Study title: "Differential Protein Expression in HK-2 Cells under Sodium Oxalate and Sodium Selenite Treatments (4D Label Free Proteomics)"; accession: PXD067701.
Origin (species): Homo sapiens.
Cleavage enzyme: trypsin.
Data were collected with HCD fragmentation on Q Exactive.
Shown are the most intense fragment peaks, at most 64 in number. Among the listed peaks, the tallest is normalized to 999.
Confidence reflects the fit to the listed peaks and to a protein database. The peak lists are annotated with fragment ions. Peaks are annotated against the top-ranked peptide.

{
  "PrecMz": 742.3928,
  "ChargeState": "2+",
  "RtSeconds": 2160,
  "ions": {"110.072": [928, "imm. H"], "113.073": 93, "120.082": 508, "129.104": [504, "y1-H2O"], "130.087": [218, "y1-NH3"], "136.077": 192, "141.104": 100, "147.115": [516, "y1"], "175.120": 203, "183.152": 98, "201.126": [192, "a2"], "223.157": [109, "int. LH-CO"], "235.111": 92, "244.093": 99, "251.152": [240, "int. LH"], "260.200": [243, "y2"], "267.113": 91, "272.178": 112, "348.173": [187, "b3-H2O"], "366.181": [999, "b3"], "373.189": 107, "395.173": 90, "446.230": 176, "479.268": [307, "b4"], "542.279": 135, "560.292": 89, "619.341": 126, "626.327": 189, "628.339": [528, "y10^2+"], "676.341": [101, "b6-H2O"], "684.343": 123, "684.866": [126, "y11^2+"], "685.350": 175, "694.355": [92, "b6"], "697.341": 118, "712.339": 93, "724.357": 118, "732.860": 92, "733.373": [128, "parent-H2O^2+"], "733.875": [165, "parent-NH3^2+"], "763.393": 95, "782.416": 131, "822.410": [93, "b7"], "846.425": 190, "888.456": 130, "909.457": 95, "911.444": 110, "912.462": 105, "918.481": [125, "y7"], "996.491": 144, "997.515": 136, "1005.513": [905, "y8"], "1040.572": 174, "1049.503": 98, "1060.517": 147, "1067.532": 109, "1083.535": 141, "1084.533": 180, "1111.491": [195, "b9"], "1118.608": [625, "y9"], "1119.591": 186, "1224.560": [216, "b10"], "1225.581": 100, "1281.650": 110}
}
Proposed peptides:
* DLHLSQQC(cam)ELLK [0.99]
Modified residues: carbamidomethylation on C8 | Theoretical neutral mass: 1482.7501 Da | Share of listed intensity explained: 58% | Bond coverage: 10 of 11 | Organism: Homo sapiens | Precursor neutral mass: 1482.771 Da